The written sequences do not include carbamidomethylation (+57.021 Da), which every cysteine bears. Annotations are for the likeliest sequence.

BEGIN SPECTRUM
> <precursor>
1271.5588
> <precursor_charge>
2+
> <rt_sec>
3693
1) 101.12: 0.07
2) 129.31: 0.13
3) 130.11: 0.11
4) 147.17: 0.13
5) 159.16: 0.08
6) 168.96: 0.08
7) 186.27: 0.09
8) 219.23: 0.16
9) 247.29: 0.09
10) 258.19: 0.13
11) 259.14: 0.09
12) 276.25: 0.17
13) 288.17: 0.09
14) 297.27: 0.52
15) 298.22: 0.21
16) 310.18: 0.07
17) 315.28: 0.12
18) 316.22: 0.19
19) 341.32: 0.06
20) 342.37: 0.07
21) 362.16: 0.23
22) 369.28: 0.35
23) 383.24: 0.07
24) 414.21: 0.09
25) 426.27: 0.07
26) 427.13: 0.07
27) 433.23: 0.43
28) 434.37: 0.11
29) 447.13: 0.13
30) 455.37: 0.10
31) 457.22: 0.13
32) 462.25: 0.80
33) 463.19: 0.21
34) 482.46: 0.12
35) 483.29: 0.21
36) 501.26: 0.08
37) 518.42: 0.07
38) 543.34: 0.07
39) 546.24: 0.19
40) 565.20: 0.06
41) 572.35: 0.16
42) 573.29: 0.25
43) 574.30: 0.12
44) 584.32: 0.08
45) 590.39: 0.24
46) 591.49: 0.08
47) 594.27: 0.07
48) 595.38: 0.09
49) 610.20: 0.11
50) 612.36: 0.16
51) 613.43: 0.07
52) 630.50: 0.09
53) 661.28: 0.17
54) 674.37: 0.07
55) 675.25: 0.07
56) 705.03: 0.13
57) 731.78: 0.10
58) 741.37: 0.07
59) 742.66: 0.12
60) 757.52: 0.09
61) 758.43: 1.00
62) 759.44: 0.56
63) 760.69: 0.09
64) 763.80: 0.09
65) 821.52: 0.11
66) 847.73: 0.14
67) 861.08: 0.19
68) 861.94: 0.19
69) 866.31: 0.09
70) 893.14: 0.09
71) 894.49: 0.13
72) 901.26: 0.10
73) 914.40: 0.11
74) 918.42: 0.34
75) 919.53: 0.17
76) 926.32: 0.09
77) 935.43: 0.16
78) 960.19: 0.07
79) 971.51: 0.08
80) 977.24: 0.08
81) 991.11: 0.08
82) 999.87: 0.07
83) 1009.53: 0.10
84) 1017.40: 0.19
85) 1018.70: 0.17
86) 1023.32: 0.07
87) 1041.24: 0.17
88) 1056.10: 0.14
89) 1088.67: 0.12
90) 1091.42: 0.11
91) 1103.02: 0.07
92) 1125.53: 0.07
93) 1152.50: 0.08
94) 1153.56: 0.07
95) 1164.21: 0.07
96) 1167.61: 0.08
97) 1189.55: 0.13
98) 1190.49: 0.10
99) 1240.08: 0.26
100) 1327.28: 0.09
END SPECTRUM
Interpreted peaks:
y6	758.43
y3	462.25
y6+i	759.44
b4	433.23
y7	918.42
y4-NH3	573.29
y4	590.39
b3	362.16
y3+i	463.19
y8	1017.40
b5	546.24
y7+i	919.53
y2	276.25
y5	661.28
y4-H2O	572.35
a2	219.23
y10	1189.55
y2-H2O	258.19
y1	147.17
y4-NH3+i	574.30
b4+i	434.37
b7	821.52
y10+i	1190.49
y10(2+)	595.38
imm(W)	159.16
y4+i	591.49
y6-NH3	741.37
b6	674.37
a5	518.42
Peptide: M[Oxidation]VDALQFHEEHGDVCPAQWEK
Assignment confidence: 0.99
Modifications: oxidation on M1
Chemical formula: C110H160N30O36S2
Theoretical neutral mass: 2541.1053 Da

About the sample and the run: Sample: Salmonella phage SPN3US. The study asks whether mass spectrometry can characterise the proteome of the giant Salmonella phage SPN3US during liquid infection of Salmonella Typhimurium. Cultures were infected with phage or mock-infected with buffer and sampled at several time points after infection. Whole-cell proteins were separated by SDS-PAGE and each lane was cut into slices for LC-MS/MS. Sample conditions: material: cells; medium: M9CA medium with glucose. Proteins were subjected to digestion with trypsin. MS/MS acquired on Orbitrap Fusion Lumos. MS2 resolution: low (0.5 m/z tolerance).